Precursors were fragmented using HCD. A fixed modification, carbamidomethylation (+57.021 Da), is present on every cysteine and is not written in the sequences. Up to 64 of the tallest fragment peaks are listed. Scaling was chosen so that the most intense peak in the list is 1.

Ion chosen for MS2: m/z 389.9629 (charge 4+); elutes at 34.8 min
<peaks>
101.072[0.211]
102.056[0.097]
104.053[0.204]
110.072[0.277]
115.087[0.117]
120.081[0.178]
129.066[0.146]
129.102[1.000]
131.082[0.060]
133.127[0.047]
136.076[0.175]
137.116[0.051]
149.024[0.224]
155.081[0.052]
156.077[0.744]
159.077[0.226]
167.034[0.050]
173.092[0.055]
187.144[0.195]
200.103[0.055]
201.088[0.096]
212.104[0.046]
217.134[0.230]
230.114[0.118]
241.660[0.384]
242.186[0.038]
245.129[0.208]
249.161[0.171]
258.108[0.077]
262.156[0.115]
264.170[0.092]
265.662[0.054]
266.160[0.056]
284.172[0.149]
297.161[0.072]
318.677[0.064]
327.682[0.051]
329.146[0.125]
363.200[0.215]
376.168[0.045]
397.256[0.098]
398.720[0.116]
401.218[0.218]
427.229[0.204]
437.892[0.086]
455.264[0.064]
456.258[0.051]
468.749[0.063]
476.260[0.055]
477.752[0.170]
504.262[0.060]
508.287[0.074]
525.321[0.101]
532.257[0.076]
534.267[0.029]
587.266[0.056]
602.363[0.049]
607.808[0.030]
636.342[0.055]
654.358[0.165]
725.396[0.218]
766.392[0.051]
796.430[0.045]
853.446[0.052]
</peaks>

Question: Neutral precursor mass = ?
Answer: Computed: 1555.822 Da. Method: (m/z − 1.00728) × 4.

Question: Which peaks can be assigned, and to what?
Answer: 101.072 = Q immonium, 102.056 = E immonium, 104.053 = M immonium, 110.072 = H immonium, 120.081 = F immonium, 156.077 = y1, 200.103 = internal-GAA, 212.104 = internal-TGA-H2O, 230.114 = internal-TGA, 266.160 = y2-H2O, 284.172 = y2, 318.677 = y5-H2O++, 327.682 = y5++, 329.146 = internal-AEQ, 363.200 = y6++, 376.168 = internal-PFM, 397.256 = y3, 398.720 = y7++, 427.229 = y8++, 455.264 = b4-NH3, 468.749 = y9-H2O++, 477.752 = y9++, 504.262 = internal-KPFM, 508.287 = y4-NH3, 534.267 = y10-H2O++, 607.808 = y11-H2O++, 636.342 = y5-H2O, 654.358 = y5, 725.396 = y6, 796.430 = y7, 853.446 = y8

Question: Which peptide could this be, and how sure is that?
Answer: VKPFMTGAAEQIKH
Match confidence: 0.99

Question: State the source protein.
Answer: Translationally-controlled tumor protein (TPT1, P13693), residues 111 to 124 (not unique: other genes encoding it, 1).

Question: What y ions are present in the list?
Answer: y1, y2, y3, y5, y6, y7, y8 and y9.